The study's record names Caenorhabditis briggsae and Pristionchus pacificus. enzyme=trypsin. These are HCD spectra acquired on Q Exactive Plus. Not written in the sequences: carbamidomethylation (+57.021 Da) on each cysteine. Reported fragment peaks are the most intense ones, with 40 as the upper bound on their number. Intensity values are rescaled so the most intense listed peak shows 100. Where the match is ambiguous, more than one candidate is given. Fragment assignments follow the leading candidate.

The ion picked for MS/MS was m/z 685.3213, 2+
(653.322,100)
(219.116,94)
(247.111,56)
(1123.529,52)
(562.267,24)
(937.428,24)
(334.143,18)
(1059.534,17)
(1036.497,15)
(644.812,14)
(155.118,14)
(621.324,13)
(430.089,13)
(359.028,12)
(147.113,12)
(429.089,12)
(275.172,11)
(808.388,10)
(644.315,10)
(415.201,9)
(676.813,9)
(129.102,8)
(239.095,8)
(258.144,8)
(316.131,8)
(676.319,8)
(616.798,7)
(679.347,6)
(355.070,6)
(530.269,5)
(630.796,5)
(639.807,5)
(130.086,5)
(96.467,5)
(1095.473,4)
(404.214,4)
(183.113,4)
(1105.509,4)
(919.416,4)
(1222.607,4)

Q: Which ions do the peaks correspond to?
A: parent-CH4SO++ at 653.32, a2 at 219.12, b2 at 247.11, y9 at 1123.53, y9++ at 562.27, y7 at 937.43, b3 at 334.14, y9-CH4SO at 1059.53, y8 at 1036.50, y1 at 147.11, y2 at 275.17, y6 at 808.39, b4-H2O at 415.20, parent-NH3++ at 676.81, y1-H2O at 129.10, y2-NH3 at 258.14, b3-H2O at 316.13, parent-H2O++ at 676.32, y5 at 679.35, y9-CH4SO++ at 530.27, y1-NH3 at 130.09, b9 at 1095.47, y3 at 404.21, b2-CH4SO at 183.11, y9-H2O at 1105.51, y7-H2O at 919.42, y10 at 1222.61

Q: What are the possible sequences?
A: M[Oxidation]VSVEEM[Oxidation]KEQK - high